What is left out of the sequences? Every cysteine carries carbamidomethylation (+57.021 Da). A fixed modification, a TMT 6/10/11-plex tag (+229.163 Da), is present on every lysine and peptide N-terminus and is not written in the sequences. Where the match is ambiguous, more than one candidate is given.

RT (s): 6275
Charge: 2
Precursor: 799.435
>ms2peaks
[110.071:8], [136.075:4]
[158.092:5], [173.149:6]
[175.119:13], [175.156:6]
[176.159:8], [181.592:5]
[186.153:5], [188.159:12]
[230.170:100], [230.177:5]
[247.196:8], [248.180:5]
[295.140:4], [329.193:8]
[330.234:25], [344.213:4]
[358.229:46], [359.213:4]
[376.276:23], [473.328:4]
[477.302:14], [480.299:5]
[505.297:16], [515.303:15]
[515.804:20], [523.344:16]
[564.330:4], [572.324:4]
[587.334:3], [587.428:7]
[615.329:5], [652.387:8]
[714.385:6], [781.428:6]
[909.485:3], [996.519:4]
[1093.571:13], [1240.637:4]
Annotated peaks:
230.170	cleaved tag
358.229	b1
330.234	a1
376.276	y1
505.297	b2
523.344	y2
477.302	a2
1093.571	y7
652.387	y3
781.428	y4
996.519	y6
1240.637	y8
909.485	y5
Assignment: QFPSQEEFK
Probability: 99%
Share of listed intensity explained: 61%
Source protein: 2-methoxy-6-polyprenyl-1,4-benzoquinol methylase, mitochondrial (COQ5, F1RJK0)
Location: 316-324
Species: Sus scrofa
Observed mass: 1596.855 Da

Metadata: Sampled organism(s): Sus scrofa domesticus. Experimental condition: material: lung tissue; tmt mix: control and hydrogen sulfide inhalation lung samples; fraction: fraction 4. Enzymatic digestion was performed using trypsin. Mass spectrometer Orbitrap Fusion Lumos, fragmentation HCD.